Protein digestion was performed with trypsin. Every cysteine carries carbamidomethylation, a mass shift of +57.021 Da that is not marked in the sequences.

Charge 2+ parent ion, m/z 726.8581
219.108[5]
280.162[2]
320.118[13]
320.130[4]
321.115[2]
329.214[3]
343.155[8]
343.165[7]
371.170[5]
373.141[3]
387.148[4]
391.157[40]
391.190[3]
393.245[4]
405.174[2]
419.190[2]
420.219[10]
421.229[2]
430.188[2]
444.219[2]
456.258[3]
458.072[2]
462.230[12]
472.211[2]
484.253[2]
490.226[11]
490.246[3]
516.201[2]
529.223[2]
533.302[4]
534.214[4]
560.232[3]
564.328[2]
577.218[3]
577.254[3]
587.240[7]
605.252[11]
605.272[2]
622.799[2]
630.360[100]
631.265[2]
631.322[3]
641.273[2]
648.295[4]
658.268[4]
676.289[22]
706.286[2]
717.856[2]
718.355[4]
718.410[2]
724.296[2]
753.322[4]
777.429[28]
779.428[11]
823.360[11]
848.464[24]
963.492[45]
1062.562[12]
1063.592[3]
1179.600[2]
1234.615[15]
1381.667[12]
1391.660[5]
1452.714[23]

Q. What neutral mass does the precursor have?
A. 1451.702 Da [(m/z − 1.00728) × 2].

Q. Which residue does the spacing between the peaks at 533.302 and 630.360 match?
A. The spacing of 97.058 matches proline (P), whose residue mass is 97.053.

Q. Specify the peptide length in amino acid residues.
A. 13 amino acid residues.

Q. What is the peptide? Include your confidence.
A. AFGDVDAFPLCIK
Certainty: very high, 99%

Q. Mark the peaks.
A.
- b2, 219.108
- int PLC, 371.170
- int GDVD, 387.148
- b4, 391.157
- int FGDV, 419.190
- y3, 420.219
- a5, 462.230
- b5-18, 472.211
- int PLCI, 484.253
- b5, 490.226
- y4, 533.302
- a6, 577.254
- b6-18, 587.240
- b6, 605.252
- y5, 630.360
- a7, 648.295
- b7, 676.289
- p-18^2, 717.856
- p-17^2, 718.355
- y6, 777.429
- b8, 823.360
- y7, 848.464
- y8, 963.492
- y9, 1062.562
- y11, 1234.615
- y12, 1381.667
- p, 1452.714

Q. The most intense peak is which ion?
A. The m/z 630.360 peak is y5, meaning the last 5 residues (PLCIK), charge 1+.

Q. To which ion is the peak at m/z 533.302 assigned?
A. m/z 533.302: y4, the last 4 residues (LCIK), charge 1+.

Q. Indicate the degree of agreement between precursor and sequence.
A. Since the calculated m/z is 726.8632, the error works out to -7.0 ppm.

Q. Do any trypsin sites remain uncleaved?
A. No missed cleavages.